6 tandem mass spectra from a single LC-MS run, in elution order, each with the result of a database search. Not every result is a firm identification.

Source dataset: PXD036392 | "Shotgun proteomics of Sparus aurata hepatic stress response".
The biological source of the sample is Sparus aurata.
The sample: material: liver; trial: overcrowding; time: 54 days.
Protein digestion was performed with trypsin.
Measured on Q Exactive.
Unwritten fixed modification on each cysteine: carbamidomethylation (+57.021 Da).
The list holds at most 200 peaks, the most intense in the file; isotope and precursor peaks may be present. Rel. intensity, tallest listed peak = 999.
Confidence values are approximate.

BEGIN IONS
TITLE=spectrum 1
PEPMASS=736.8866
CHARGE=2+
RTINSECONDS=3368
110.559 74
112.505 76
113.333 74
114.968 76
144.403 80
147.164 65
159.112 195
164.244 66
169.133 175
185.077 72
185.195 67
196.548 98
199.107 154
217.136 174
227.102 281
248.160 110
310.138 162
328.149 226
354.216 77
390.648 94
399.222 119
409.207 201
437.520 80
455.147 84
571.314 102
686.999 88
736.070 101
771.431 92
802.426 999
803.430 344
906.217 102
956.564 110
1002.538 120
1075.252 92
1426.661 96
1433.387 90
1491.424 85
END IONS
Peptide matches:
1. LMPETVPAGTVETK (prob. 60%)
Peak annotations:
217.136  a2
248.160  y2
310.138  int(PET-H2O)
328.149  int(PET)
802.426  y8
803.430  y8+i
1002.538  y10

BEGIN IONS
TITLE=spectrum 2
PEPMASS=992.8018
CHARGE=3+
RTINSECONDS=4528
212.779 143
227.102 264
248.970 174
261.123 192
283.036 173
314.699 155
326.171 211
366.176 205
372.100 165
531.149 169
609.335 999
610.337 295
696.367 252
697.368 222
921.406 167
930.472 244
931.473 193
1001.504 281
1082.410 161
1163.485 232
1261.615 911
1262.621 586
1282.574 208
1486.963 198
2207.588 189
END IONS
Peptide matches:
1. EKPYTADQDDPEVVQPYAAYSPPGNPK (prob. 60%)
Peak annotations:
227.102  int(PE)
261.123  int(PY)
326.171  int(PEV)
366.176  int(PPGN)
609.335  y6
610.337  y6+i
696.367  y7
697.368  y7+i
930.472  y9
931.473  y9+i
1001.504  y10
1163.485  b10
1261.615  y12
1262.621  y12+i

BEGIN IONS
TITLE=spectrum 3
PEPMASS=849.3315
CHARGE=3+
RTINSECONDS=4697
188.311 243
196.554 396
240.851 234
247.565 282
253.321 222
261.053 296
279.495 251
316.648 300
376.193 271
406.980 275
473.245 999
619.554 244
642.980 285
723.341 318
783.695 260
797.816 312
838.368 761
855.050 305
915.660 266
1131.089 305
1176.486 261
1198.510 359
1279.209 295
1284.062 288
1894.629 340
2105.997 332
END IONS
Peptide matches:
1. YSDNMSGGGYDNSSSWDSYPSGGR (prob. 60%)
Peak annotations:
376.193  y4
473.245  y5
723.341  y7
838.368  y8
1198.510  y11

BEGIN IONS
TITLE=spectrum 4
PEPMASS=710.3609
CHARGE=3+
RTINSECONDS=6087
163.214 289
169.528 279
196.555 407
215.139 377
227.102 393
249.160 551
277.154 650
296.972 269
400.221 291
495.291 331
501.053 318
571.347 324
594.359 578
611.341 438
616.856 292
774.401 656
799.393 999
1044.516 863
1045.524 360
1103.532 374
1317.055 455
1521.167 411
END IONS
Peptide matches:
1. QTGLLVMGPENSQYYTTVK (prob. 60%)
Peak annotations:
400.221  b4
495.291  b5-H2O
594.359  b6-H2O
611.341  y5
774.401  y6
1103.532  y9

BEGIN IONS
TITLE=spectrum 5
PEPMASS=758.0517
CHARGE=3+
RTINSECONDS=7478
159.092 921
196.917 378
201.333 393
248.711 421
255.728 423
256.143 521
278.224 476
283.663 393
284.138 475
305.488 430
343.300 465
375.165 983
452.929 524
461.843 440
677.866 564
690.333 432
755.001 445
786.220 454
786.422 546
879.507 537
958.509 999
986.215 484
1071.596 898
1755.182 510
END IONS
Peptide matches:
1. LPYNVSEDPWLTAHNFLQK (prob. 60%)
Peak annotations:
159.092  imm W
375.165  int(PYN)
677.866  y11^2
786.422  y6
958.509  y8
1071.596  y9

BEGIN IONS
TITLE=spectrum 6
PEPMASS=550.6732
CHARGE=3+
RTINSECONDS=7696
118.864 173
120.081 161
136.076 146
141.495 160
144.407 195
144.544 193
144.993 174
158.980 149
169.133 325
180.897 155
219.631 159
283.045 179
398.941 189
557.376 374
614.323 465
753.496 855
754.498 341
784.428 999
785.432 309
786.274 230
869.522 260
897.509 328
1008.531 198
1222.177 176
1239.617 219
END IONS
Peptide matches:
1. RSAVEALGLPVLGVLR (prob. 90%)
Modifications: none
Peak annotations:
557.376  y5
614.323  b6
753.496  y7
754.498  y7+i
784.428  b8
785.432  b8+i
869.522  a9
897.509  b9